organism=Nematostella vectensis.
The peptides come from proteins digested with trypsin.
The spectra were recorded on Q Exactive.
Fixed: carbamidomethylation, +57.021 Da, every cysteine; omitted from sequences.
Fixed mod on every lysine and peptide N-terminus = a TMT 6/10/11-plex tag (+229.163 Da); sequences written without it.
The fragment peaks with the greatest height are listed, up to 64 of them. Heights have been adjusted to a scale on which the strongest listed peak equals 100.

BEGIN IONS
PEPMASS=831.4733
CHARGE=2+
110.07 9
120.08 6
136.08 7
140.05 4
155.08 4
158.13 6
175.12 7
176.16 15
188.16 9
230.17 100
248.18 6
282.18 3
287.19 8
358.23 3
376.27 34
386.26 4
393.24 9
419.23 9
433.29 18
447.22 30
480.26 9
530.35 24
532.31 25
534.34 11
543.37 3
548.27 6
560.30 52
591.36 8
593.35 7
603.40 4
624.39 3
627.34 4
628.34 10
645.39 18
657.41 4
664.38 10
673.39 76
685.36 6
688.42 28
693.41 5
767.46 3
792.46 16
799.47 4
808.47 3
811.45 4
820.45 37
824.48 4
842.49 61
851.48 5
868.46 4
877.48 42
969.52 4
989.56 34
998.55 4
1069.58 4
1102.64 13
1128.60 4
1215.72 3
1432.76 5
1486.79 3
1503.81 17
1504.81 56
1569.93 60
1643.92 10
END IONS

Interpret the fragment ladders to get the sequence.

Precursor neutral mass is 1660.932 Da (m/z 831.4733, charge state 2+).

y series, C-terminal end first, starting from the mass of water plus a proton (19.018):
y1 376.27: +357.25 = K(+229.16)
y2 433.29: +57.02 = G
y3 534.34: +101.05 = T
y4 591.36: +57.02 = G
y5 688.42: +97.06 = P
y7 842.49: +154.07 = a gap (could be G + P, in either order)
y8 989.56: +147.07 = F
y9 1102.64: +113.08 = L/I
y10 1215.72: +113.08 = L/I
Gap between the last y ion and the whole peptide (MH+): 446.22 = a gap (could be C(+57.02) + G, after taking off the terminal +229.16, in either order)

b-ion series, N-terminus onward, starting at 1.007 (a proton):
b1 287.19: +286.18 = G with the terminal +229.16
b2 447.22: +160.03 = C(+57.02)
b3 560.30: +113.08 = L/I
b4 673.39: +113.09 = L/I
b5 820.45: +147.06 = F
b6 877.48: +57.03 = G
b ion 1128.60: +251.12 = a gap (could be H + N, in either order)
Taking water and the last b ion from MH+ leaves 515.33 = residues left unassigned

Given the precursor mass, the b ion at 877.48 and the y ion at 688.42 break bonds that are 97.05 apart: P

matched_peptide = GCLLFGPPGTGK; calculated_mass = 1660.938 Da. Caveat: nothing in these steps tells L from I.

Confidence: confident
Assignments: cleaved tag = 230.17, b4 = 673.39, y7 = 842.49, b3 = 560.30, b6 = 877.48, b5 = 820.45, y1 = 376.27, y8 = 989.56, b2 = 447.22, y5 = 688.42, a3 = 532.31, y2 = 433.29, a4 = 645.39, a5 = 792.46, y9 = 1102.64, y3 = 534.34, a2 = 419.23, y6++ = 393.24, b1 = 287.19, y4 = 591.36, F immonium = 120.08, y7-H2O = 824.48, internal GP = 155.08, b9 = 1128.60, y6-H2O = 767.46, y10 = 1215.72